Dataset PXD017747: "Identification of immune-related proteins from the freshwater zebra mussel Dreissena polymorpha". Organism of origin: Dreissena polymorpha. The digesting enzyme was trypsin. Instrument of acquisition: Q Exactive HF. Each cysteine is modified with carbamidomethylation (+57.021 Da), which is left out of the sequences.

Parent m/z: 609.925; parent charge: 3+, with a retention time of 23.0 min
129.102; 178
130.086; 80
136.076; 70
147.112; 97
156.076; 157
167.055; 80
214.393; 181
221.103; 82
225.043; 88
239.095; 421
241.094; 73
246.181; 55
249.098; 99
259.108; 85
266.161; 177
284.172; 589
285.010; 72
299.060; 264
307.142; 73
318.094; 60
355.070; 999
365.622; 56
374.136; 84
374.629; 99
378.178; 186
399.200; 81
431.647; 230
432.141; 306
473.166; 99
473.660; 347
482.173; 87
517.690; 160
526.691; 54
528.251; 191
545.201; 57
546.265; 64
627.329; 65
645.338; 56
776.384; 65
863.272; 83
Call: QHCHSDDTAMVFN[+0.9840]HK, 0.90
Formula: C75H110N24O26S2
Calculated monoisotopic mass: 1826.7465 Da
Explained intensity: 43%
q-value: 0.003
Organism: Dreissena polymorpha
Annotation: 129.10 y1-H2O, 130.09 y1-NH3, 147.11 y1, 249.10 b2-NH3, 266.16 y2-H2O, 284.17 y2, 318.09 int(SDD), 374.14 b6-H2O++, 374.63 b6-NH3++, 399.20 y3, 431.65 b7-H2O++, 432.14 b7-NH3++, 482.17 b8-H2O++, 517.69 b9-H2O++, 526.69 b9++, 545.20 b4-H2O, 546.27 y4, 645.34 y5, 776.38 y6, 863.27 b7-NH3